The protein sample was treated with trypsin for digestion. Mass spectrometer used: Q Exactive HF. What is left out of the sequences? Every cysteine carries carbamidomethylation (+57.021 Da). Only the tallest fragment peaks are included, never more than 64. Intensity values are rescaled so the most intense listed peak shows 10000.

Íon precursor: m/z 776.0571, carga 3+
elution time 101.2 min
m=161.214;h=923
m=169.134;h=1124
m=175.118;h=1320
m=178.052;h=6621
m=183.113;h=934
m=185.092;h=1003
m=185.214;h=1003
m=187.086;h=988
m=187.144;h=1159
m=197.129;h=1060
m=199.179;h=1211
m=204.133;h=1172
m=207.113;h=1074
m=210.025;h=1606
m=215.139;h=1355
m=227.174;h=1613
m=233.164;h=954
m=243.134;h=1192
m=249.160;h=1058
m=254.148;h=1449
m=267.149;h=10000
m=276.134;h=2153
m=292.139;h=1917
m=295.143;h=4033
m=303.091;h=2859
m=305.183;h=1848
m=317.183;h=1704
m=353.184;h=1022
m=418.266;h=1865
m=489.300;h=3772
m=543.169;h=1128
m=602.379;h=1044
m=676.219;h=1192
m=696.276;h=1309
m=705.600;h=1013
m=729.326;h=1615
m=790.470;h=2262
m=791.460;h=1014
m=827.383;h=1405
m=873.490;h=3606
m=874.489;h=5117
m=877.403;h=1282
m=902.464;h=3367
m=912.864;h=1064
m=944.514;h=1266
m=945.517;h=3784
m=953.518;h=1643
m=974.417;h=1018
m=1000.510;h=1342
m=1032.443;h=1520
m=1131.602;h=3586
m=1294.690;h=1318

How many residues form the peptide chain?
A total of 21 residues.

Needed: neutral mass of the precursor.
2325.149 Da, where the mass equals 3 times (m/z − 1.00728).

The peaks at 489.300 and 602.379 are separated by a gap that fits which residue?
Measured gap 113.079 versus residue mass 113.084: a match to leucine or isoleucine (L/I).

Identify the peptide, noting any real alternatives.
FFLDPGHMSPMLYSTLALTGK
Posterior probability: 0.99

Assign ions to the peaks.
204.133 y2 | 267.149 a2 | 292.139 internal PGH | 295.143 b2 | 305.183 y3 | 418.266 y4 | 489.300 y5 | 602.379 y6 | 790.470 y8 | 902.464 y17^2 | 953.518 y9 | 1032.443 b9 | 1294.690 y12